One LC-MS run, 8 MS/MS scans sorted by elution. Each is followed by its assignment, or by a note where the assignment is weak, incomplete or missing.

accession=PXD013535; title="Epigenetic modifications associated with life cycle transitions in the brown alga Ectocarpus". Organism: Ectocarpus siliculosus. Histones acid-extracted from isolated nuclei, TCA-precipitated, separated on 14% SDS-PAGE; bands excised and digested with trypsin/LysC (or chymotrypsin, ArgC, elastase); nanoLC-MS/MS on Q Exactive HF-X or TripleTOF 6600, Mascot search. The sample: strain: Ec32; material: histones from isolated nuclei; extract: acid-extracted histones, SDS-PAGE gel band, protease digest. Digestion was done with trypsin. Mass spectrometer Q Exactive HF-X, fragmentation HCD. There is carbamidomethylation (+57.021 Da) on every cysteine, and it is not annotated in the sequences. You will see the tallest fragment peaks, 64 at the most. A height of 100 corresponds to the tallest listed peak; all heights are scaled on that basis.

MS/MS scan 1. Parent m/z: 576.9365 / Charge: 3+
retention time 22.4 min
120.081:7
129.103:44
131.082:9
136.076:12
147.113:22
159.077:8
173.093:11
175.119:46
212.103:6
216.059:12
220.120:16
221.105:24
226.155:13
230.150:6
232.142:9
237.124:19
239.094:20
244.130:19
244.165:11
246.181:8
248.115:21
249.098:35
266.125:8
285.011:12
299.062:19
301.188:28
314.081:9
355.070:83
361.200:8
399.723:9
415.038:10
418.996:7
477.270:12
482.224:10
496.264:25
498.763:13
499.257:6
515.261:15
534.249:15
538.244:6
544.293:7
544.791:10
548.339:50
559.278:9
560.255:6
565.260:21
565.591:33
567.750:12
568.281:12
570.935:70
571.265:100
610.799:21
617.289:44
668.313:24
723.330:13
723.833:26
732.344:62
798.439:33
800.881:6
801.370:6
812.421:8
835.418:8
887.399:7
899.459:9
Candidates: {"QHQDNDRHNYFVR": "near certain, 99%"}
Monoisotopic mass: 1727.7877 Da
Error: +0.0 ppm
Organism: Ectocarpus siliculosus
Assignments:
120.081:7 = immonium F
129.103:44 = n/a
131.082:9 = n/a
136.076:12 = immonium Y
147.113:22 = n/a
159.077:8 = n/a
173.093:11 = n/a
175.119:46 = y1
212.103:6 = n/a
216.059:12 = n/a
220.120:16 = n/a
221.105:24 = n/a
226.155:13 = n/a
230.150:6 = n/a
232.142:9 = n/a
237.124:19 = n/a
239.094:20 = n/a
244.130:19 = n/a
244.165:11 = n/a
246.181:8 = n/a
248.115:21 = b2-H2O
249.098:35 = b2-NH3
266.125:8 = b2
285.011:12 = n/a
299.062:19 = n/a
301.188:28 = n/a
314.081:9 = n/a
355.070:83 = n/a
361.200:8 = n/a
399.723:9 = n/a
415.038:10 = n/a
418.996:7 = n/a
477.270:12 = n/a
482.224:10 = n/a
496.264:25 = y7 2+
498.763:13 = n/a
499.257:6 = n/a
515.261:15 = n/a
534.249:15 = y12 3+
538.244:6 = n/a
544.293:7 = n/a
544.791:10 = n/a
548.339:50 = n/a
559.278:9 = n/a
560.255:6 = n/a
565.260:21 = n/a
565.591:33 = n/a
567.750:12 = n/a
568.281:12 = n/a
570.935:70 = precursor-H2O 3+
571.265:100 = precursor-NH3 3+
610.799:21 = y9 2+
617.289:44 = n/a
668.313:24 = y10 2+
723.330:13 = y11-H2O 2+
723.833:26 = y11-NH3 2+
732.344:62 = y11 2+
798.439:33 = n/a
800.881:6 = y12 2+
801.370:6 = n/a
812.421:8 = n/a
835.418:8 = y6
887.399:7 = n/a
899.459:9 = n/a

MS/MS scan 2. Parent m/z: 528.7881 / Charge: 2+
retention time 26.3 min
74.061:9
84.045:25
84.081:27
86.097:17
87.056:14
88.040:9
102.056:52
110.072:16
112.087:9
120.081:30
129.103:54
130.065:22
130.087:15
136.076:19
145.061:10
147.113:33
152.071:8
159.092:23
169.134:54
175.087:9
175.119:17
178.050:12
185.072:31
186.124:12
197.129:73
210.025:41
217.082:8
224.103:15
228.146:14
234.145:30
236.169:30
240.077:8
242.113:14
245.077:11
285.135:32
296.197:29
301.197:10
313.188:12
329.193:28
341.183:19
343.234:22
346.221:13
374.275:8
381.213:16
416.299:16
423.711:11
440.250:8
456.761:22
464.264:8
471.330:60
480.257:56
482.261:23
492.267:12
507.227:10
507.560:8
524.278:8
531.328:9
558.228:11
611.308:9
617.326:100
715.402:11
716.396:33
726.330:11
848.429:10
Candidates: {"GSPVVPGSTQK": "near certain, 99%"}
Monoisotopic mass: 1055.5611 Da
Error: +0.5 ppm
Organism: Ectocarpus siliculosus
Assignments:
74.061:9 = immonium T
84.045:25 = immonium Q-NH3
84.081:27 = immonium K-NH3
86.097:17 = n/a
87.056:14 = n/a
88.040:9 = n/a
102.056:52 = n/a
110.072:16 = n/a
112.087:9 = n/a
120.081:30 = n/a
129.103:54 = y1-H2O
130.065:22 = n/a
130.087:15 = y1-NH3
136.076:19 = n/a
145.061:10 = b2
147.113:33 = y1
152.071:8 = n/a
159.092:23 = n/a
169.134:54 = n/a
175.087:9 = n/a
175.119:17 = n/a
178.050:12 = n/a
185.072:31 = n/a
186.124:12 = n/a
197.129:73 = n/a
210.025:41 = n/a
217.082:8 = n/a
224.103:15 = b3-H2O
228.146:14 = n/a
234.145:30 = n/a
236.169:30 = n/a
240.077:8 = n/a
242.113:14 = b3
245.077:11 = n/a
285.135:32 = n/a
296.197:29 = n/a
301.197:10 = n/a
313.188:12 = a4
329.193:28 = n/a
341.183:19 = b4
343.234:22 = n/a
346.221:13 = n/a
374.275:8 = n/a
381.213:16 = n/a
416.299:16 = n/a
423.711:11 = n/a
440.250:8 = b5
456.761:22 = y9 2+
464.264:8 = n/a
471.330:60 = n/a
480.257:56 = n/a
482.261:23 = n/a
492.267:12 = n/a
507.227:10 = n/a
507.560:8 = n/a
524.278:8 = n/a
531.328:9 = n/a
558.228:11 = n/a
611.308:9 = n/a
617.326:100 = y6
715.402:11 = n/a
716.396:33 = y7
726.330:11 = n/a
848.429:10 = n/a

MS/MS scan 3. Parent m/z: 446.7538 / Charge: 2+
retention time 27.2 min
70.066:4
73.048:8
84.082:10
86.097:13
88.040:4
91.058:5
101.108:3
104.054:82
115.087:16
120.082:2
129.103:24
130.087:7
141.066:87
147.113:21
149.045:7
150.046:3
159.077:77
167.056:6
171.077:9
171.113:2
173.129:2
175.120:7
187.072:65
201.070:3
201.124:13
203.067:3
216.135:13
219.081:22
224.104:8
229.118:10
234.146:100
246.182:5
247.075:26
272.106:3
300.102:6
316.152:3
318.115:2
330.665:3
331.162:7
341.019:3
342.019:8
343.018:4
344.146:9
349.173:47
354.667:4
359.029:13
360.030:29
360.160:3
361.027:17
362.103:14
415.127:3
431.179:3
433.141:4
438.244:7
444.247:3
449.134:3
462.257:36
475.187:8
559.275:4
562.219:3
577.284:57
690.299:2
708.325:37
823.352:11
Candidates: {"RTELFAR": "long shot, 35%"}
Assignments:
70.066:4 = n/a
73.048:8 = n/a
84.082:10 = n/a
86.097:13 = immonium L/I
88.040:4 = n/a
91.058:5 = n/a
101.108:3 = n/a
104.054:82 = n/a
115.087:16 = n/a
120.082:2 = immonium F
129.103:24 = n/a
130.087:7 = n/a
141.066:87 = n/a
147.113:21 = n/a
149.045:7 = n/a
150.046:3 = n/a
159.077:77 = n/a
167.056:6 = n/a
171.077:9 = n/a
171.113:2 = n/a
173.129:2 = n/a
175.120:7 = y1
187.072:65 = n/a
201.070:3 = n/a
201.124:13 = n/a
203.067:3 = n/a
216.135:13 = n/a
219.081:22 = n/a
224.104:8 = n/a
229.118:10 = n/a
234.146:100 = n/a
246.182:5 = n/a
247.075:26 = n/a
272.106:3 = n/a
300.102:6 = n/a
316.152:3 = n/a
318.115:2 = n/a
330.665:3 = n/a
331.162:7 = n/a
341.019:3 = n/a
342.019:8 = n/a
343.018:4 = n/a
344.146:9 = n/a
349.173:47 = n/a
354.667:4 = n/a
359.029:13 = n/a
360.030:29 = n/a
360.160:3 = n/a
361.027:17 = n/a
362.103:14 = n/a
415.127:3 = n/a
431.179:3 = n/a
433.141:4 = n/a
438.244:7 = precursor-NH3 2+
444.247:3 = n/a
449.134:3 = n/a
462.257:36 = n/a
475.187:8 = n/a
559.275:4 = n/a
562.219:3 = n/a
577.284:57 = n/a
690.299:2 = n/a
708.325:37 = n/a
823.352:11 = n/a
Likely interfering peptide: ADMDIDSK, charge 2, m/z 447.70; its peaks: y1 147.113, b2 187.072, y2 234.146, y3 349.173, b4 433.141, y4 462.257, y5 577.284, y6 708.325, y7 823.352

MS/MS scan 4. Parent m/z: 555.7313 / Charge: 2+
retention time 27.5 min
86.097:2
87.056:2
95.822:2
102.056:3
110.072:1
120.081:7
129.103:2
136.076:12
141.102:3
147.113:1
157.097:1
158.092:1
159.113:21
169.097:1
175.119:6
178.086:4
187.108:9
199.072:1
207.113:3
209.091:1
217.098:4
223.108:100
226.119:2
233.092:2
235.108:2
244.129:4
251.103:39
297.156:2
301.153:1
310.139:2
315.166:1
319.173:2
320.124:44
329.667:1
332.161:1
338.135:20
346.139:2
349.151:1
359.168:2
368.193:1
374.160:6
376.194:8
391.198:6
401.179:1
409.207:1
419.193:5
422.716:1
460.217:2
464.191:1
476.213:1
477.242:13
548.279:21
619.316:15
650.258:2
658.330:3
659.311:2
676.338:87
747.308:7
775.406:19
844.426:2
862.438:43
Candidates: {"FSEPGECER": "very likely, 90%"}
Monoisotopic mass: 1109.4448 Da
Error: +2.9 ppm
Organism: Ectocarpus siliculosus
Assignments:
86.097:2 = n/a
87.056:2 = n/a
95.822:2 = n/a
102.056:3 = immonium E
110.072:1 = n/a
120.081:7 = immonium F
129.103:2 = n/a
136.076:12 = n/a
141.102:3 = n/a
147.113:1 = n/a
157.097:1 = n/a
158.092:1 = y1-NH3
159.113:21 = n/a
169.097:1 = n/a
175.119:6 = y1
178.086:4 = n/a
187.108:9 = n/a
199.072:1 = n/a
207.113:3 = a2
209.091:1 = n/a
217.098:4 = b2-H2O
223.108:100 = n/a
226.119:2 = n/a
233.092:2 = n/a
235.108:2 = b2
244.129:4 = n/a
251.103:39 = n/a
297.156:2 = n/a
301.153:1 = n/a
310.139:2 = n/a
315.166:1 = n/a
319.173:2 = n/a
320.124:44 = n/a
329.667:1 = n/a
332.161:1 = n/a
338.135:20 = n/a
346.139:2 = b3-H2O
349.151:1 = n/a
359.168:2 = n/a
368.193:1 = n/a
374.160:6 = y6 2+
376.194:8 = n/a
391.198:6 = n/a
401.179:1 = n/a
409.207:1 = n/a
419.193:5 = n/a
422.716:1 = n/a
460.217:2 = n/a
464.191:1 = y3
476.213:1 = n/a
477.242:13 = n/a
548.279:21 = n/a
619.316:15 = n/a
650.258:2 = y5
658.330:3 = n/a
659.311:2 = n/a
676.338:87 = n/a
747.308:7 = y6
775.406:19 = n/a
844.426:2 = n/a
862.438:43 = n/a

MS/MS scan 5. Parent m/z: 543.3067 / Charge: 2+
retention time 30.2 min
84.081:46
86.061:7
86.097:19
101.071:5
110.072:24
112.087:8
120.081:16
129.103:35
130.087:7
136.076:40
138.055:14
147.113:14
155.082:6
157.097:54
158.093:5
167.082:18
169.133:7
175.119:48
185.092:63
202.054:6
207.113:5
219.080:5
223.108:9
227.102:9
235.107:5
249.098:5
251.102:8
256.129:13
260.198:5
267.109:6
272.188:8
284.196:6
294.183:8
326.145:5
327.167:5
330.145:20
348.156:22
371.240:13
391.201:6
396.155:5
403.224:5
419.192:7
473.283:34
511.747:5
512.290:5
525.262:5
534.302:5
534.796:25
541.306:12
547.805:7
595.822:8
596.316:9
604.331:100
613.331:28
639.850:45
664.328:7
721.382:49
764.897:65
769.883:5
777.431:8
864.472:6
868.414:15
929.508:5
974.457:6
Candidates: {"RVLEDLGQR": "very likely, 90%"}
Monoisotopic mass: 1084.5989 Da
Error: -0.1 ppm
Organism: Ectocarpus siliculosus
Assignments:
84.081:46 = n/a
86.061:7 = n/a
86.097:19 = immonium L/I
101.071:5 = immonium Q
110.072:24 = n/a
112.087:8 = immonium R-NH3
120.081:16 = n/a
129.103:35 = n/a
130.087:7 = n/a
136.076:40 = n/a
138.055:14 = n/a
147.113:14 = n/a
155.082:6 = n/a
157.097:54 = n/a
158.093:5 = y1-NH3
167.082:18 = n/a
169.133:7 = n/a
175.119:48 = y1
185.092:63 = n/a
202.054:6 = n/a
207.113:5 = n/a
219.080:5 = n/a
223.108:9 = n/a
227.102:9 = n/a
235.107:5 = n/a
249.098:5 = n/a
251.102:8 = n/a
256.129:13 = n/a
260.198:5 = n/a
267.109:6 = n/a
272.188:8 = n/a
284.196:6 = n/a
294.183:8 = n/a
326.145:5 = n/a
327.167:5 = n/a
330.145:20 = n/a
348.156:22 = n/a
371.240:13 = n/a
391.201:6 = n/a
396.155:5 = n/a
403.224:5 = n/a
419.192:7 = n/a
473.283:34 = y4
511.747:5 = n/a
512.290:5 = n/a
525.262:5 = n/a
534.302:5 = precursor-H2O 2+
534.796:25 = precursor-NH3 2+
541.306:12 = n/a
547.805:7 = n/a
595.822:8 = n/a
596.316:9 = n/a
604.331:100 = n/a
613.331:28 = b5
639.850:45 = n/a
664.328:7 = n/a
721.382:49 = n/a
764.897:65 = n/a
769.883:5 = n/a
777.431:8 = n/a
864.472:6 = n/a
868.414:15 = n/a
929.508:5 = y8
974.457:6 = n/a

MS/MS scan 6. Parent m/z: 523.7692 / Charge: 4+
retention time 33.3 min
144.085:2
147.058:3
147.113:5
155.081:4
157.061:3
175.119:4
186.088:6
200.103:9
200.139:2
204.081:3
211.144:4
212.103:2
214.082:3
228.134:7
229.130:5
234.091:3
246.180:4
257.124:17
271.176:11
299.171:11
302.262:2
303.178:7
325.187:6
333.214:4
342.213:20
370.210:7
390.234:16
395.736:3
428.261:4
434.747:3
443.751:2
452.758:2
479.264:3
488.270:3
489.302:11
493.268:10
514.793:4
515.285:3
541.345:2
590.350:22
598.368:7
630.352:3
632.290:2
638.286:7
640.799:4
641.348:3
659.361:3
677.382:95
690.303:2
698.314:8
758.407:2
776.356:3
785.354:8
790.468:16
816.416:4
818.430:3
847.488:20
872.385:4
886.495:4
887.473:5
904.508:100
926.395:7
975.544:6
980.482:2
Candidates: {"RLASIGVDNTEENRQAYR": "very likely, 90%"}
Monoisotopic mass: 2091.0457 Da
Error: +0.9 ppm
Organism: Ectocarpus siliculosus
Assignments:
144.085:2 = n/a
147.058:3 = n/a
147.113:5 = n/a
155.081:4 = n/a
157.061:3 = n/a
175.119:4 = y1
186.088:6 = n/a
200.103:9 = n/a
200.139:2 = n/a
204.081:3 = n/a
211.144:4 = n/a
212.103:2 = n/a
214.082:3 = n/a
228.134:7 = n/a
229.130:5 = n/a
234.091:3 = n/a
246.180:4 = n/a
257.124:17 = n/a
271.176:11 = b5 2+
299.171:11 = n/a
302.262:2 = n/a
303.178:7 = n/a
325.187:6 = n/a
333.214:4 = n/a
342.213:20 = n/a
370.210:7 = n/a
390.234:16 = n/a
395.736:3 = n/a
428.261:4 = b4
434.747:3 = n/a
443.751:2 = n/a
452.758:2 = n/a
479.264:3 = n/a
488.270:3 = n/a
489.302:11 = n/a
493.268:10 = n/a
514.793:4 = n/a
515.285:3 = n/a
541.345:2 = b5
590.350:22 = n/a
598.368:7 = b6
630.352:3 = n/a
632.290:2 = y10-NH3 2+
638.286:7 = n/a
640.799:4 = y10 2+
641.348:3 = n/a
659.361:3 = n/a
677.382:95 = n/a
690.303:2 = n/a
698.314:8 = y11 2+
758.407:2 = n/a
776.356:3 = y13 2+
785.354:8 = n/a
790.468:16 = n/a
816.416:4 = n/a
818.430:3 = n/a
847.488:20 = n/a
872.385:4 = n/a
886.495:4 = n/a
887.473:5 = n/a
904.508:100 = n/a
926.395:7 = n/a
975.544:6 = n/a
980.482:2 = n/a
Likely interfering peptide: AAGGLSTVGSVK, charge 2, m/z 523.80; its peaks: y1 147.113, b3 200.103, y2 246.180, b4 257.124, y3 333.214, b5 370.210, y4 390.234, y5 489.302, y6 590.350, y7 677.382, y8 790.468, y9 847.488, y10 904.508, y11 975.544

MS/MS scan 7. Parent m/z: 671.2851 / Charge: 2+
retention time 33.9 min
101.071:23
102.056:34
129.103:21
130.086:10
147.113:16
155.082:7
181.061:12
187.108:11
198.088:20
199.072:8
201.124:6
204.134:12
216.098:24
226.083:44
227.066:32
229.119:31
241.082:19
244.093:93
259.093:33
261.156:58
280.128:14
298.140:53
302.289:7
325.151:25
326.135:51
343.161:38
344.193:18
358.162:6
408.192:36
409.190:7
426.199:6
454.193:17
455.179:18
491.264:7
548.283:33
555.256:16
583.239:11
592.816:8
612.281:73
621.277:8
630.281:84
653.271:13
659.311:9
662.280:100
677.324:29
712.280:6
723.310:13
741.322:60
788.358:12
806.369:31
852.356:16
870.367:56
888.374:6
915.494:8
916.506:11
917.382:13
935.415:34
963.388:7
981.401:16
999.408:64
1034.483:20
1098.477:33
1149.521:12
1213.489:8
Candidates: {"QDVEEEGFM(+15.99)GGK": "near certain, 99%"}
Monoisotopic mass: 1340.5554 Da
Error: +0.1 ppm
Organism: Ectocarpus siliculosus
Assignments:
101.071:23 = a1
102.056:34 = immonium E
129.103:21 = y1-H2O
130.086:10 = y1-NH3
147.113:16 = y1
155.082:7 = n/a
181.061:12 = n/a
187.108:11 = y2-NH3
198.088:20 = n/a
199.072:8 = n/a
201.124:6 = int. VE-CO
204.134:12 = y2
216.098:24 = a2
226.083:44 = b2-H2O
227.066:32 = b2-NH3
229.119:31 = int. VE
241.082:19 = int. EE-H2O
244.093:93 = b2
259.093:33 = int. EE
261.156:58 = y3
280.128:14 = n/a
298.140:53 = n/a
302.289:7 = n/a
325.151:25 = b3-H2O
326.135:51 = b3-NH3
343.161:38 = b3
344.193:18 = y4-CH4SO
358.162:6 = int. VEE
408.192:36 = y4
409.190:7 = n/a
426.199:6 = n/a
454.193:17 = b4-H2O
455.179:18 = b4-NH3
491.264:7 = y5-CH4SO
548.283:33 = y6-CH4SO
555.256:16 = y5
583.239:11 = b5-H2O
592.816:8 = n/a
612.281:73 = y6
621.277:8 = n/a
630.281:84 = n/a
653.271:13 = n/a
659.311:9 = n/a
662.280:100 = precursor-H2O 2+
677.324:29 = y7-CH4SO
712.280:6 = b6-H2O
723.310:13 = y7-H2O
741.322:60 = y7
788.358:12 = n/a
806.369:31 = y8-CH4SO
852.356:16 = y8-H2O
870.367:56 = y8
888.374:6 = n/a
915.494:8 = n/a
916.506:11 = n/a
917.382:13 = n/a
935.415:34 = y9-CH4SO
963.388:7 = n/a
981.401:16 = y9-H2O
999.408:64 = y9
1034.483:20 = y10-CH4SO
1098.477:33 = y10
1149.521:12 = n/a
1213.489:8 = n/a

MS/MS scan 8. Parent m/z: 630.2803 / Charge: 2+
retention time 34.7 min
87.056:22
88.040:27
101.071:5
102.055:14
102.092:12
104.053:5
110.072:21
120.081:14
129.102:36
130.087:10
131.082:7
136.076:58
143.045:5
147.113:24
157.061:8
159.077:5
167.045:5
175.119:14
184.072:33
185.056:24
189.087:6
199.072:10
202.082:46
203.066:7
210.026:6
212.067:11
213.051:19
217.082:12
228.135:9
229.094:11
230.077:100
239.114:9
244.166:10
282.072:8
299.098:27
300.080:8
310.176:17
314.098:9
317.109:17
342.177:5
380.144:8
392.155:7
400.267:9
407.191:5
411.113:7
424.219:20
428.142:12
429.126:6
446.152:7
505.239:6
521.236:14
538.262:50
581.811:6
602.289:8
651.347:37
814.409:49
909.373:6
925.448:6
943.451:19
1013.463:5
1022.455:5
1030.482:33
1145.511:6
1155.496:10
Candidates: {"NDSEYINNYK": "near certain, 99%"}
Monoisotopic mass: 1258.5466 Da
Error: -0.4 ppm
Organism: Ectocarpus siliculosus
Assignments:
87.056:22 = a1
88.040:27 = immonium D
101.071:5 = n/a
102.055:14 = immonium E
102.092:12 = n/a
104.053:5 = n/a
110.072:21 = n/a
120.081:14 = n/a
129.102:36 = y1-H2O
130.087:10 = y1-NH3
131.082:7 = n/a
136.076:58 = immonium Y
143.045:5 = n/a
147.113:24 = y1
157.061:8 = n/a
159.077:5 = n/a
167.045:5 = n/a
175.119:14 = n/a
184.072:33 = n/a
185.056:24 = int. DS-H2O
189.087:6 = int. SE-CO
199.072:10 = int. SE-H2O
202.082:46 = a2
203.066:7 = int. DS
210.026:6 = n/a
212.067:11 = b2-H2O
213.051:19 = b2-NH3
217.082:12 = int. SE
228.135:9 = int. IN
229.094:11 = int. NN
230.077:100 = b2
239.114:9 = n/a
244.166:10 = n/a
282.072:8 = n/a
299.098:27 = b3-H2O
300.080:8 = b3-NH3
310.176:17 = y2
314.098:9 = n/a
317.109:17 = b3
342.177:5 = int. INN
380.144:8 = int. SEY
392.155:7 = int. NNY
400.267:9 = n/a
407.191:5 = y3-NH3
411.113:7 = n/a
424.219:20 = y3
428.142:12 = b4-H2O
429.126:6 = b4-NH3
446.152:7 = b4
505.239:6 = int. YINN
521.236:14 = y4-NH3
538.262:50 = y4
581.811:6 = n/a
602.289:8 = n/a
651.347:37 = y5
814.409:49 = y6
909.373:6 = n/a
925.448:6 = y7-H2O
943.451:19 = y7
1013.463:5 = y8-NH3
1022.455:5 = n/a
1030.482:33 = y8
1145.511:6 = y9
1155.496:10 = n/a